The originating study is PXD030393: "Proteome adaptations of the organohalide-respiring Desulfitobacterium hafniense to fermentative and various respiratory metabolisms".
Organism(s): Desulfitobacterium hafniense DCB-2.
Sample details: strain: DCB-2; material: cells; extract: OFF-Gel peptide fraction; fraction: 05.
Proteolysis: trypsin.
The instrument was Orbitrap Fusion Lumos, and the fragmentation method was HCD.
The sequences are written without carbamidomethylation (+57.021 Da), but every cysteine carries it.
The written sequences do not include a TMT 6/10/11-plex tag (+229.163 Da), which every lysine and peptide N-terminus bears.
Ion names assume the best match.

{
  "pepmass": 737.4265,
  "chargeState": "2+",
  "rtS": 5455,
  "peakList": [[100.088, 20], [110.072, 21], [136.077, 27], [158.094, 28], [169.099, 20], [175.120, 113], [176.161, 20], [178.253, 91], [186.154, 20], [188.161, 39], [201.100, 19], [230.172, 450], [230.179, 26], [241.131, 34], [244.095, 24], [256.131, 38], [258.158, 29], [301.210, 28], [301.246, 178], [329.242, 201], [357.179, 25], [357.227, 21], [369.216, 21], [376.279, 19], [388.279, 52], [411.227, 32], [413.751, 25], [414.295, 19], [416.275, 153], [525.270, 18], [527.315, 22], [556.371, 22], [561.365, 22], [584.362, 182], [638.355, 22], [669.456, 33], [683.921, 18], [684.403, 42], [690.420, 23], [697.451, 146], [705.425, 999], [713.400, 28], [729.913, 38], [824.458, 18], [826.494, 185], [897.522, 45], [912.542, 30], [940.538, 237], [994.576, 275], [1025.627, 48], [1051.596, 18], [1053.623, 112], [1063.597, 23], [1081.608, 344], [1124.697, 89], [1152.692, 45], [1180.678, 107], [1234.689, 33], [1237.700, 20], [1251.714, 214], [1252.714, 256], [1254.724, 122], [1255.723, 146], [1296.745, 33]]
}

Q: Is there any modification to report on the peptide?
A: Yes, this peptide has oxidation on M10.

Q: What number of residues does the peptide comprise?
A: Its length is 11 residues.

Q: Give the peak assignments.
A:
mz,ion
175.120,y1 +R
329.242,b1 +V
416.275,b2 +S
584.362,b4 +PA
697.451,b5 +L
826.494,b6 +E
940.538,b7 +N
1053.623,b8 +L
1152.692,b9 +V
158.094,y1-NH3
258.158,y2-CH4SO
357.227,y3-CH4SO
713.400,y6-CH4SO
897.522,y8-CH4SO
994.576,y9-CH4SO
1081.608,y10-CH4SO
301.246,a1
388.279,a2
556.371,a4
669.456,a5
912.542,a7
1025.627,a8
1124.697,a9
705.425,prec-CH4SO++
256.131,internal SPA
357.179,internal LEN
369.216,internal SPAL
411.227,internal PALE
525.270,internal PALEN
638.355,internal PALENL
230.172,cleaved tag

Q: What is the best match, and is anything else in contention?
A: VSPALENLVM[+15.9949]R
Assignment confidence: 99%
Could also be: none close

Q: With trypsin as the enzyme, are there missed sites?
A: No site was missed.

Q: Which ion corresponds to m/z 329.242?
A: Ion b1 is the peak at m/z 329.242: the first residue (V), charge 1+.

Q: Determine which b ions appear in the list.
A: b1, b2, b4, b5, b6, b7, b8 and b9.

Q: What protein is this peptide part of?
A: non-specific serine/threonine protein kinase (Dhaf_3844, B8FS72), residues 235 to 245.